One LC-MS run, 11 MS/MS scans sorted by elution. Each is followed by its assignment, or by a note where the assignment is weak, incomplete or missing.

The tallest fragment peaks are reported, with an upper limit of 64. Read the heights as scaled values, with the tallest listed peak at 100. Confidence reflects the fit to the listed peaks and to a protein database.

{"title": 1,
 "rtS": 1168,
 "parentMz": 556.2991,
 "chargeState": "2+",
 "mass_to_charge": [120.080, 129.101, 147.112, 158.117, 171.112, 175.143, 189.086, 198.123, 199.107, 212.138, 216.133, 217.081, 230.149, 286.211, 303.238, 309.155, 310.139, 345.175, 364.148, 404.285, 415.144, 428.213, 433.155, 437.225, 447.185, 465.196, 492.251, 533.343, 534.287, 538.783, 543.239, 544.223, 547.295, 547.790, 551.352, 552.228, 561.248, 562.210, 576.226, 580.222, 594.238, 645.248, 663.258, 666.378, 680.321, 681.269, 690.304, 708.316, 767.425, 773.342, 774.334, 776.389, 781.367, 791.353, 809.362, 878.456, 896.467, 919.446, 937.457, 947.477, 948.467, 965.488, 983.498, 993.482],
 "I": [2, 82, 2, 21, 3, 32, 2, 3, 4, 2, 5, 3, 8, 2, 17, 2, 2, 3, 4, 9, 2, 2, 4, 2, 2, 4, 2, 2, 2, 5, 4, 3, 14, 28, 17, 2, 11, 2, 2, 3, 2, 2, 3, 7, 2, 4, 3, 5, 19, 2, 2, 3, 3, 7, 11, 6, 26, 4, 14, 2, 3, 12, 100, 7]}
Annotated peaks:
129.101 y1-H2O
147.112 y1
198.123 b2-H2O
199.107 b2-NH3
216.133 b2
492.251 y9 2+
547.295 precursor-H2O 2+
547.790 precursor-NH3 2+
878.456 b8
896.467 y8
947.477 b9-H2O
948.467 b9-NH3
965.488 b9
983.498 y9
ID: KSISDYLASK - uncertain, 40%
Neutral mass: 1110.584 Da

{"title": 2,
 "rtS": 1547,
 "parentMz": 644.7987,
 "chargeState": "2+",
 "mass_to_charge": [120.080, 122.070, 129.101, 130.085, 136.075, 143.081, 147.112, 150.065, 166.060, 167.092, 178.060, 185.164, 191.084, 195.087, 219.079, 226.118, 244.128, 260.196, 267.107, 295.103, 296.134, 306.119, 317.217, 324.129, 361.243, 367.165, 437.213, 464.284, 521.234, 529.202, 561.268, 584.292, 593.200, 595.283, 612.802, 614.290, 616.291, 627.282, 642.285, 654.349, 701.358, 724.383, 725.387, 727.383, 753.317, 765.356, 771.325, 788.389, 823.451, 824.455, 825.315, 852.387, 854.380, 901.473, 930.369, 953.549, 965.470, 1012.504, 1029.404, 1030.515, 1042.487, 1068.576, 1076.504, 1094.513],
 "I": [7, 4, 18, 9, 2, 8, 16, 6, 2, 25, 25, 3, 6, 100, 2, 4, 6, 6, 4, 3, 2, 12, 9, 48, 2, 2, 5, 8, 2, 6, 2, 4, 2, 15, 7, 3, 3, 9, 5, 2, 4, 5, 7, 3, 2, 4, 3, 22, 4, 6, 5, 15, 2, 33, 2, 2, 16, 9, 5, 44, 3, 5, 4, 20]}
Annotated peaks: none
ID: none found
Neutral mass: 1287.583 Da

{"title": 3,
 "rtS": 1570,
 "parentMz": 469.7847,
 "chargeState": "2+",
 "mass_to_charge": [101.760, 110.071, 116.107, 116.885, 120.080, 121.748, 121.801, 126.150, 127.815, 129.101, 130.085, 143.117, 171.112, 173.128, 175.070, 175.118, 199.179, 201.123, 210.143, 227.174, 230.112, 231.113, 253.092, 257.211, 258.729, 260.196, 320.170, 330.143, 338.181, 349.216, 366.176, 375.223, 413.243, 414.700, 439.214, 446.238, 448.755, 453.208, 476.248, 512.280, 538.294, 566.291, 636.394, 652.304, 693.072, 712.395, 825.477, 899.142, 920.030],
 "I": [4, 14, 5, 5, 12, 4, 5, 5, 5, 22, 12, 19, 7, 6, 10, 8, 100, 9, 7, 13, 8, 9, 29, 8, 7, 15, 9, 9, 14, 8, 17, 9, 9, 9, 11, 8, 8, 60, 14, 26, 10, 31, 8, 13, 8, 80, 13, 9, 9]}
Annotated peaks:
110.071 Imm-H
129.101 y1-H2O
130.085 y1-NH3
199.179 a2
227.174 b2
260.196 y2
320.170 int. SIH-H2O
338.181 int. SIH
366.176 int. IHD
375.223 y3
413.243 y7 2+
453.208 int. SIHD
512.280 y4
712.395 y6
825.477 y7
ID: IISIHDIK - probable, 85%
Neutral mass: 937.555 Da
Order taken from the database: S3-I4, I7-K8

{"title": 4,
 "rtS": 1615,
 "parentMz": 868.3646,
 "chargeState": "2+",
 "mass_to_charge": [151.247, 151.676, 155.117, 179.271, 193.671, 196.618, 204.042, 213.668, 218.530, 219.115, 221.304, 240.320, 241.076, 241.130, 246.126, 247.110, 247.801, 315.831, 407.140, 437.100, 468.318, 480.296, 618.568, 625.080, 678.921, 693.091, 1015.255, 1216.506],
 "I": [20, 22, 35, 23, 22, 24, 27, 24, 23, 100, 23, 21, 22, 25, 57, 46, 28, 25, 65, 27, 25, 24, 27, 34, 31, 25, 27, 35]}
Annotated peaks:
219.115 a2
247.110 b2
407.140 b3
1216.506 y11
ID: M(ox)VC(cam)IGDDQTYTAM(ox)AK - uncertain, 60%
Neutral mass: 1734.715 Da

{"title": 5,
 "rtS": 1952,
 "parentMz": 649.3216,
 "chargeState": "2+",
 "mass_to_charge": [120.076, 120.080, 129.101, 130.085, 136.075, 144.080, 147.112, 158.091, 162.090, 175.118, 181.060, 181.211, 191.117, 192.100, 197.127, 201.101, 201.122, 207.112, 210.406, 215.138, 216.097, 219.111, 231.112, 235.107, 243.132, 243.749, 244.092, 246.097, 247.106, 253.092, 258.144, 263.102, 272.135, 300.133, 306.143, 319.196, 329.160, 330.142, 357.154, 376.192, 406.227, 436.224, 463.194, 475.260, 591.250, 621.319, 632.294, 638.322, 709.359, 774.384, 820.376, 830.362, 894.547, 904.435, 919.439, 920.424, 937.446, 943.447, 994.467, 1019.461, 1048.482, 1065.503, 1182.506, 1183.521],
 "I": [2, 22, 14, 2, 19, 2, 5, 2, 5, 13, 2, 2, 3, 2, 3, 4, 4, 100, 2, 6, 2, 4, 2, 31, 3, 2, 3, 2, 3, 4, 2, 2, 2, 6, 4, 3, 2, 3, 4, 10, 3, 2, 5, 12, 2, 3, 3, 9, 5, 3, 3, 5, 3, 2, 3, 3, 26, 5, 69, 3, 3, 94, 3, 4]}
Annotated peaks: none
ID: no peptide assigned
Neutral mass: 1296.629 Da

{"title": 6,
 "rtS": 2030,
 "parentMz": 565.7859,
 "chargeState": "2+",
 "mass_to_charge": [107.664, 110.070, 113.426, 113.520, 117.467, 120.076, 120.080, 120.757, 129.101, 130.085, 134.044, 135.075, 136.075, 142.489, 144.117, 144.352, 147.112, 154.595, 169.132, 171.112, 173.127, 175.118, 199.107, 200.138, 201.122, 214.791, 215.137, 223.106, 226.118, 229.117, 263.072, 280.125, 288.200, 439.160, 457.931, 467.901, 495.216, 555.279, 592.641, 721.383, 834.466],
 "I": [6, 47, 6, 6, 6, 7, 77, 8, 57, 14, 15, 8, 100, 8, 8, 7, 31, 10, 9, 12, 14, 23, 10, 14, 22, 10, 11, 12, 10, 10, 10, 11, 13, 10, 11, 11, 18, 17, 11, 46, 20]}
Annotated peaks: none
ID: not identified
Neutral mass: 1129.557 Da

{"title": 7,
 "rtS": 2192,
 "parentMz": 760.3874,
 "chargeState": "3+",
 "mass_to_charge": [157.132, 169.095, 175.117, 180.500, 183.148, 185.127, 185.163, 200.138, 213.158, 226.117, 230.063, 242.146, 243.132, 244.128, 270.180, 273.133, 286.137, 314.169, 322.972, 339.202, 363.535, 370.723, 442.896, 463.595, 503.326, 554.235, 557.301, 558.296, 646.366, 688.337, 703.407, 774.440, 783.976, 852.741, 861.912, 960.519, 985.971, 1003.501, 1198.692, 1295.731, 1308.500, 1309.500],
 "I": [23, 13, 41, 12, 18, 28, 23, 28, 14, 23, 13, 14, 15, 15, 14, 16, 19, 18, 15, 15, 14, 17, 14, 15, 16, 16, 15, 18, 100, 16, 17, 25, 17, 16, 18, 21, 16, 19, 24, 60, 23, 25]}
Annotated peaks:
157.132 a2
175.117 y1
185.127 b2
200.138 y3-NH3 2+
314.169 b3
503.326 y4
703.407 y6
774.440 y7
960.519 y8
ID: ALELIGTNTNEYWAAESLKR - probable, 90%
Neutral mass: 2278.140 Da
Order taken from the database: A1-L2, L4-Y12, A15-E16, S17-K19

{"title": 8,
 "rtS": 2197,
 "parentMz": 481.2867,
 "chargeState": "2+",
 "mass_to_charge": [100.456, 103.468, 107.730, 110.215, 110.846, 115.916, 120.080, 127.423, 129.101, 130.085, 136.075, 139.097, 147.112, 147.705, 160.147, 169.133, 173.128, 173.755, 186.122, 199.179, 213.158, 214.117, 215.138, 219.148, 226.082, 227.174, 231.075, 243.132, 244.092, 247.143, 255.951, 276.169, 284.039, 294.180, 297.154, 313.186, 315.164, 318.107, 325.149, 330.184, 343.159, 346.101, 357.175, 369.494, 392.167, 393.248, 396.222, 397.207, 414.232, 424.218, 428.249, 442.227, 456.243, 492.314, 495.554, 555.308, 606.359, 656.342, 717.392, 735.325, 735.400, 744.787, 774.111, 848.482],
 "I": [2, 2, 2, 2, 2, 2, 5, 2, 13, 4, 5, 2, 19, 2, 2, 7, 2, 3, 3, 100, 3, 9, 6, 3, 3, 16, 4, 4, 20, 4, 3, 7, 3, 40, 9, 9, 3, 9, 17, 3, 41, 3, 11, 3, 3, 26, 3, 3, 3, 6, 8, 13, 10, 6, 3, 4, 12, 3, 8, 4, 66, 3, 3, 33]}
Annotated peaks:
120.080 Imm-F
129.101 y1-H2O
130.085 y1-NH3
147.112 y1
186.122 a2
214.117 b2
276.169 y2-H2O
294.180 y2
313.186 b3
555.308 b5
ID: NVVLELFK - uncertain, 60%
Neutral mass: 960.559 Da

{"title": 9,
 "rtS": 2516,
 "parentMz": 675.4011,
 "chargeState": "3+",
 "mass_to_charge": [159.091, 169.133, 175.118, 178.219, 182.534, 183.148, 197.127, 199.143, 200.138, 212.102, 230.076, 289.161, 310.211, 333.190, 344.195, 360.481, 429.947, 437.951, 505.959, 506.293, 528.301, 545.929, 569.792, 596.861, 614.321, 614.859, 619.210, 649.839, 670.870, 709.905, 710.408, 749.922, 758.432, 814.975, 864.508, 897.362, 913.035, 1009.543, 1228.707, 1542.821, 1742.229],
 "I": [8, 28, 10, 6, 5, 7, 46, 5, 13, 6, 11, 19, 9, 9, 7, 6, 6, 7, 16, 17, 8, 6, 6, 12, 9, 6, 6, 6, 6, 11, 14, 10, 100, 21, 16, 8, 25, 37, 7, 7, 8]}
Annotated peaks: none
ID: no peptide assigned
Neutral mass: 2023.181 Da

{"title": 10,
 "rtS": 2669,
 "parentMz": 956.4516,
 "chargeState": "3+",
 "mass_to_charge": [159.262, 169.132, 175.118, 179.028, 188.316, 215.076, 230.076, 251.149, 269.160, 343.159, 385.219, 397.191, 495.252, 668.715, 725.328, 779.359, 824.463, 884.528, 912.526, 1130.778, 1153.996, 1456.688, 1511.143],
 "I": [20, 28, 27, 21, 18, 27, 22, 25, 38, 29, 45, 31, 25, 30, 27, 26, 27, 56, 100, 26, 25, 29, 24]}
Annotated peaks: none
ID: no reliable match
Neutral mass: 2866.333 Da

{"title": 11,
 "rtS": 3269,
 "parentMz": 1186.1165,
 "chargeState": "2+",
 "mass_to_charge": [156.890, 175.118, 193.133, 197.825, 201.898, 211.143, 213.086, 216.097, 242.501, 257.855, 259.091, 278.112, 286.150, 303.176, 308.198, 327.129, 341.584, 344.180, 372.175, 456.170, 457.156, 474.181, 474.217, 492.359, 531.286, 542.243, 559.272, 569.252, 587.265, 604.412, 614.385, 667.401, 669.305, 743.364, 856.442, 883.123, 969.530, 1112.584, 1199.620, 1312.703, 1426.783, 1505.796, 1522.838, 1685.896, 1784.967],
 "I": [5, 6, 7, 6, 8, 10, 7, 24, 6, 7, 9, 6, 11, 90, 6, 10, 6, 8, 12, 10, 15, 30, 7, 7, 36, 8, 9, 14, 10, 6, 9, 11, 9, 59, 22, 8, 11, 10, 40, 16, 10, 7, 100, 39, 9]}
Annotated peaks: none
ID: unknown
Neutral mass: 2370.218 Da

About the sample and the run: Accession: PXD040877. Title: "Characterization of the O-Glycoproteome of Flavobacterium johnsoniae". Source species: Flavobacterium johnsoniae UW101. Sample conditions: strain: UW101; material: soluble fraction; extract: SDS-PAGE gel bands, trypsin digest. The protein sample was treated with trypsin for digestion. The measurements were made on Orbitrap Fusion Lumos.